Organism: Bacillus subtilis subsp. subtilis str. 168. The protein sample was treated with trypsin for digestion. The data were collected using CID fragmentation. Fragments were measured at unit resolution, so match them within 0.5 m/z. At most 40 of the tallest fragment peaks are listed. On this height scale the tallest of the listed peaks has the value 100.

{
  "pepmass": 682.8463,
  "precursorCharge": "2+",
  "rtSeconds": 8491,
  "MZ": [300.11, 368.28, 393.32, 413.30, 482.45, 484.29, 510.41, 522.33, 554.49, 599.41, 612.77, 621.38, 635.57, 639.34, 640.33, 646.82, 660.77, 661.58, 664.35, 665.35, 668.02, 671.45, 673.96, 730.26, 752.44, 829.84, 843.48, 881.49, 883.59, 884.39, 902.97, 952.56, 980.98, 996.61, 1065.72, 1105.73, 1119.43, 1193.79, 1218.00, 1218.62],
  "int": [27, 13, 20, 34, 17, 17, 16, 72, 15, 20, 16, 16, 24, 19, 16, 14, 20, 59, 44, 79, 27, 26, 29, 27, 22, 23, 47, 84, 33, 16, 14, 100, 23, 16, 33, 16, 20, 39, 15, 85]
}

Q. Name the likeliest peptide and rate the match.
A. [Carbamyl]-QQLADMIEFVK
Match confidence: 0.90

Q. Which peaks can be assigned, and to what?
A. b2 = 300.11; y3 = 393.32; b3 = 413.30; b4 = 484.29; y4 = 522.33; b5 = 599.41; y5 = 635.57; precursor-H2O²⁺ = 673.96; b6 = 730.26; b7 = 843.48; y7 = 881.49; y8 = 952.56; y9 = 1065.72; y10 = 1193.79; b10 = 1218.62